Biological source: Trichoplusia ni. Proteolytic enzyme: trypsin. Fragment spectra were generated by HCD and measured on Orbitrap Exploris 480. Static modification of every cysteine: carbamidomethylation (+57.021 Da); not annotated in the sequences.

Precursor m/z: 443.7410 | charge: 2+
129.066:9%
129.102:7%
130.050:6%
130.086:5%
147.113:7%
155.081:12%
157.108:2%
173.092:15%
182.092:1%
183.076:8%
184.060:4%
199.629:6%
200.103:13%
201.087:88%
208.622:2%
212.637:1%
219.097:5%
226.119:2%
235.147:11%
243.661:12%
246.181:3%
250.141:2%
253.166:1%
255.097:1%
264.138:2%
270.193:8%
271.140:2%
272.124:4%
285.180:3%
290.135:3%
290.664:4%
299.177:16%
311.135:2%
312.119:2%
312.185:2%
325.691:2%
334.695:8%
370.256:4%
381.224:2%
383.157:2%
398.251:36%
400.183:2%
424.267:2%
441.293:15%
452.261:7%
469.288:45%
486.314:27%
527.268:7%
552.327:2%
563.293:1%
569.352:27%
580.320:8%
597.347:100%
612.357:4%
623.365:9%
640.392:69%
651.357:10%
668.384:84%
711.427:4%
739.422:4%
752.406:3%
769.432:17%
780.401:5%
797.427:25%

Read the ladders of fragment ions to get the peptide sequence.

Precursor m/z 443.7410 at 2+ works out to 885.467 Da neutral mass.

b ions, from the N-terminus, starting at a proton (1.007):
b2 270.193: +269.186 = a gap that fits L/I + R (order open)
b3 398.251: +128.058 = Q
b4 469.288: +71.037 = A
b5 597.347: +128.059 = Q
b6 668.384: +71.037 = A
b7 797.427: +129.043 = E
Interval from the last b ion to the full peptide (MH+ less H2O): 71.04 = A

Reading, N- to C-terminus: [gap 269.186]QAQAEA (unresolved stretches are given as masses).

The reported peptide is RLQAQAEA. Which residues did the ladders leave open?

- RL: calculated 269.185, observed 269.186
Whole peptide: calculated 885.467 Da, measured 885.467.

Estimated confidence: almost certain, 99%
What each peak is:
y2+ +EA: 219.097
y3+ +A: 290.135
b2+ +RL: 270.193
b3+ +Q: 398.251
b4+ +A: 469.288
b4++: 235.147
b5+ +Q: 597.347
b5++: 299.177
b6+ +A: 668.384
b6++: 334.695
b7+ +E: 797.427
y2-H2O+: 201.087
y3-H2O+: 272.124
y4-H2O+: 400.183
b2-NH3+: 253.166
b3-NH3+: 381.224
b4-NH3+: 452.261
b5-NH3+: 580.320
b5-NH3++: 290.664
b6-NH3+: 651.357
b6-H2O++: 325.691
b7-NH3+: 780.401
a3+: 370.256
a4+: 441.293
a5+: 569.352
a6+: 640.392
a7+: 769.432
internal-QA: 200.103
internal-AQA: 271.140